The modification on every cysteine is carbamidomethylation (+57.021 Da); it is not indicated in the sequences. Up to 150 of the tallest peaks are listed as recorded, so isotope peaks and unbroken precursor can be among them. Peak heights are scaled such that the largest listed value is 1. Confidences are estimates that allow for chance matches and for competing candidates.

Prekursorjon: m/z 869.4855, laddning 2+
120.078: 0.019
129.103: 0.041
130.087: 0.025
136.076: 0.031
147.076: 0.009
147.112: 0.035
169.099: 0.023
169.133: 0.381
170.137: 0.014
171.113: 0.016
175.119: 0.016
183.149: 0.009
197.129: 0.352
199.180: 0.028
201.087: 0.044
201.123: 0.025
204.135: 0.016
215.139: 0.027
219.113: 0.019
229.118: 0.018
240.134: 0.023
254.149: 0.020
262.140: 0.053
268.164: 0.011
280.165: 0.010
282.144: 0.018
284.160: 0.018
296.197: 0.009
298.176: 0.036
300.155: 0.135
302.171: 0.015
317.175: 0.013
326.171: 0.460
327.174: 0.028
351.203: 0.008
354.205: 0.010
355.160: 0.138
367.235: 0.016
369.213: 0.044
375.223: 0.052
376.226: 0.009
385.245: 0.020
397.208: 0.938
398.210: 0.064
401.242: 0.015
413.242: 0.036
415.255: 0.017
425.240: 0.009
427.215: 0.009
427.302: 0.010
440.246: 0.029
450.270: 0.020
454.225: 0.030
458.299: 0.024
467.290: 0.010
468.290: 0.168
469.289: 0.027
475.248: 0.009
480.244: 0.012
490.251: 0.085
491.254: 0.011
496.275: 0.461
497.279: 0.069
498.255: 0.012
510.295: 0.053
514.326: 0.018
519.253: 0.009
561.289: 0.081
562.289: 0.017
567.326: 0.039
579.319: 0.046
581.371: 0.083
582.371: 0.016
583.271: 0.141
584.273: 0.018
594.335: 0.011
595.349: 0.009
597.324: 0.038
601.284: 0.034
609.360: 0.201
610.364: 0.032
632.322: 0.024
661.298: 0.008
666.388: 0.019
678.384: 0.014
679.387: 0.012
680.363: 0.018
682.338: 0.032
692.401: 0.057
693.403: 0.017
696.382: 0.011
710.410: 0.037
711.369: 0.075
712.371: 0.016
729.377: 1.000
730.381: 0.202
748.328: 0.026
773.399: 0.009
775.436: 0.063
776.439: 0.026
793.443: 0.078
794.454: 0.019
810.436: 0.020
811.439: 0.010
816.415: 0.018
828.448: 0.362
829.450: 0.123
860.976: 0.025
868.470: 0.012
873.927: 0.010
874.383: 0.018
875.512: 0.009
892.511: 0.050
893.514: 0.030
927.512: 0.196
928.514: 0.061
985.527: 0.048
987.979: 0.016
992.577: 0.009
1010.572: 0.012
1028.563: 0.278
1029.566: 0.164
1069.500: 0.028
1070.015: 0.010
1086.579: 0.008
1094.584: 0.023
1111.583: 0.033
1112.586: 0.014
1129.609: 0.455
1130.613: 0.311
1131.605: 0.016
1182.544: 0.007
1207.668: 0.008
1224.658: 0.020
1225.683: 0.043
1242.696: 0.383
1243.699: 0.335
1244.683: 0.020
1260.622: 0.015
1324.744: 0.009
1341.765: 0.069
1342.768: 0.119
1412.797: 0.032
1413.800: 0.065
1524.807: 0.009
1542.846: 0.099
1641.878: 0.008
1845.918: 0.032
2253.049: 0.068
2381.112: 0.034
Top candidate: PVEAVLTTVVPAADIDK (0.99)
Modified residues: none
Calculated monoisotopic mass: 1736.9560 Da
Precursor error: +0.2 ppm
Cleavages seen: 15 of 16
Source protein: Mediator of RNA polymerase II transcription subunit 18 (MED18, A0A8S8ZHE7)
Position in protein: 2-18
Ion assignments: 129.103 y1-H2O+; 130.087 y1-NH3+; 147.112 y1+; 169.099 PA internal; 169.133 a2+; 170.137 a2+ M+1; 171.113 AV internal; 197.129 b2+; 201.087 EA internal; 201.123 TV internal; 215.139 LT internal; 229.118 VE internal; 240.134 PAA internal; 262.140 y2+; 268.164 VPA internal; 282.144 VEA-H2O internal; 284.160 TTV-H2O internal; 296.197 VVP internal; 298.176 a3+; 300.155 VEA internal; 302.171 TTV internal; 326.171 b3+; 327.174 b3+ M+1; 355.160 PAAD internal; 367.235 VVPA internal; 369.213 a4+; 375.223 y3+; 376.226 y3+ M+1; 385.245 AVLT internal; 397.208 b4+; 398.210 b4+ M+1; 401.242 TTVV internal; 413.242 EAVL internal; 415.255 VLTT internal; 490.251 y4+; 491.254 y4+ M+1; 496.275 b5+; 497.279 b5+ M+1; 561.289 y5+; 562.289 y5+ M+1; 583.271 PAADID internal; 584.273 PAADID internal M+1; 609.360 b6+; 610.364 b6+ M+1; 632.322 y6+; 692.401 b7-H2O+; 693.403 b7-H2O+ M+1; 710.410 b7+; 711.369 y7-H2O+; 712.371 y7-H2O+ M+1; 729.377 y7+; 730.381 y7+ M+1; 793.443 b8-H2O+; 794.454 b8-H2O+ M+1; 810.436 y8-H2O+; 811.439 y8-H2O+ M+1; 828.448 y8+; 829.450 y8+ M+1; 860.976 precursor-NH3++; 892.511 b9-H2O+; 893.514 b9-H2O+ M+1; 927.512 y9+; 928.514 y9+ M+1; 1028.563 y10+; 1029.566 y10+ M+1; 1129.609 y11+; 1130.613 y11+ M+1; 1242.696 y12+; 1243.699 y12+ M+1; 1324.744 y13-NH3+; 1341.765 y13+; 1412.797 y14+; 1524.807 y15-NH3+

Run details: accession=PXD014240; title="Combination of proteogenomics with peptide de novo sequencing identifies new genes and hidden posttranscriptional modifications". Material from Sordaria macrospora was analysed. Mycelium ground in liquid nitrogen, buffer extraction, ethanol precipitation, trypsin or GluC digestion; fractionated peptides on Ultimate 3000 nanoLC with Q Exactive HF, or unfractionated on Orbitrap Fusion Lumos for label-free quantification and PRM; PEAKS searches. Experimental condition: strain: R19027 (wild type); genotype: wild type; genome: PRJNA391581; material: mycelium; time: 7 days; medium: BMM liquid medium; method: trypsin digestion, pH 8. Enzymatic digestion was performed using trypsin.